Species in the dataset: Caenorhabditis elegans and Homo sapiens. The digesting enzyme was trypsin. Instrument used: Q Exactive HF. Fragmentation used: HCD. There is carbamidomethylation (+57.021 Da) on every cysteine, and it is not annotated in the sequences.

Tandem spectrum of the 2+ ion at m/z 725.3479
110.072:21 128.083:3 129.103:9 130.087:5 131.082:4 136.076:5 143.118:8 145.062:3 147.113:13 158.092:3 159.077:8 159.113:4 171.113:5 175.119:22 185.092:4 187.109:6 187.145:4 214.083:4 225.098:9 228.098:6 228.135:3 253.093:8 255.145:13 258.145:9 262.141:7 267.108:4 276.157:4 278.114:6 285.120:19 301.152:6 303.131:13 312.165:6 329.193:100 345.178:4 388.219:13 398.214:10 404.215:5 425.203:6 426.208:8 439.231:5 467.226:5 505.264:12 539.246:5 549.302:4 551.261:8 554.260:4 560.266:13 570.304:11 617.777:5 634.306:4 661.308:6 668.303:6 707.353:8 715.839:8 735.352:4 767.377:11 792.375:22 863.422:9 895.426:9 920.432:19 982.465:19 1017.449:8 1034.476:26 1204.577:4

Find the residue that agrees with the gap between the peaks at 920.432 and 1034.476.
Spacing 114.044 -> asparagine (N), residue mass 114.043.

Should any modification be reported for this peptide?
No.

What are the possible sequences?
1. ASSGINGAGTETQEK [confident]

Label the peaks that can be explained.
147.113,y(1)
276.157,y(2)
404.215,y(3)
505.264,y(4)
634.306,y(5)
735.352,y(6)
792.375,y(7)
863.422,y(8)
920.432,y(9)
1034.476,y(10)
1204.577,y(12)
159.077,b(2)
303.131,b(4)
129.103,y(1)-H2O
130.087,y(1)-NH3
258.145,y(2)-H2O
1017.449,y(10)-NH3
228.098,b(3)-H2O
285.120,b(4)-H2O
131.082,a(2)
345.178,int(SSGI)

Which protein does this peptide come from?
fumarate reductase (NADH) (CELE_F48E8.3, Q09567, Caenorhabditis elegans), residues 50 to 64.

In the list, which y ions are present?
y1, y2, y3, y4, y5, y6, y7, y8, y9, y10 and y12.